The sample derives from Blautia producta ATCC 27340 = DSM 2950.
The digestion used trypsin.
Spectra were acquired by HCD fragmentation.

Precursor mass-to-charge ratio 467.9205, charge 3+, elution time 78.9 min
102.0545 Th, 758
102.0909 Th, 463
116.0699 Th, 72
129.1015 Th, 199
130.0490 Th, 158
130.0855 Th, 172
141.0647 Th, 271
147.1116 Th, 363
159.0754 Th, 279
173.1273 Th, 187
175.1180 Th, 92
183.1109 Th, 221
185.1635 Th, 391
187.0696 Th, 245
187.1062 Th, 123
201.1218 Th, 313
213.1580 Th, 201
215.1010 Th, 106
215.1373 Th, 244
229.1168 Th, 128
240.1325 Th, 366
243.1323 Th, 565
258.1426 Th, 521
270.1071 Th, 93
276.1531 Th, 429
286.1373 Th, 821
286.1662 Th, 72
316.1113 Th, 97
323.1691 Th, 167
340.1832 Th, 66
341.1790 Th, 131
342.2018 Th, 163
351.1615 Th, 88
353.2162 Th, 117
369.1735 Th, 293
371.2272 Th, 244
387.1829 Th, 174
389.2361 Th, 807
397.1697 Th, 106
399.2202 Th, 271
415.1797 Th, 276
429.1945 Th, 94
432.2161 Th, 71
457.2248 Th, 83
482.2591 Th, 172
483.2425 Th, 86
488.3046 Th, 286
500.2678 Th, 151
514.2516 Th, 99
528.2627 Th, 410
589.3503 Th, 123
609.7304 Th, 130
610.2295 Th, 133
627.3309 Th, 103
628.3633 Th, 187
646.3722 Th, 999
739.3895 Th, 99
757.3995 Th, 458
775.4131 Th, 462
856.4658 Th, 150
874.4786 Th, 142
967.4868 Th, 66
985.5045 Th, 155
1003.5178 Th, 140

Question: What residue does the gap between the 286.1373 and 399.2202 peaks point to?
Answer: The interval measures 113.0829 and matches leucine or isoleucine (L/I), residue mass 113.0841.

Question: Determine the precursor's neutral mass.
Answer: The calculation (m/z − 1.00728) × 3 returns 1400.740 Da.

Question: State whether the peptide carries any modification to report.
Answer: No.

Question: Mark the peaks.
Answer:
147.1116 y1
276.1531 y2
389.2361 y3
488.3046 y4
589.3503 y5
646.3722 y6
775.4131 y7
874.4786 y8
1003.5178 y9
187.0696 b2
286.1373 b3
399.2202 b4
528.2627 b5
627.3309 b6
129.1015 y1-H2O
130.0855 y1-NH3
371.2272 y3-H2O
628.3633 y6-H2O
757.3995 y7-H2O
856.4658 y8-H2O
985.5045 y9-H2O
159.0754 a2
258.1426 a3
500.2678 a5
173.1273 internal-TV-CO
183.1109 internal-TV-H2O
185.1635 internal-VI-CO
187.1062 internal-DV-CO
201.1218 internal-TV
213.1580 internal-VI
215.1010 internal-DV
215.1373 internal-IE-CO
229.1168 internal-EV
243.1323 internal-IE
342.2018 internal-VIE
387.1829 internal-VEGT
415.1797 internal-EVEG
457.2248 internal-DVIE
102.0545 Imm-E

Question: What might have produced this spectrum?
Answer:
  ADVIEVEGTVLEK | almost certain, 99%

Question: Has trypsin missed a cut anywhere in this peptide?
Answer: Zero.

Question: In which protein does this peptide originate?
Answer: Translation initiation factor IF-1 (infA, A0ABX6JG12), residues 4 to 16.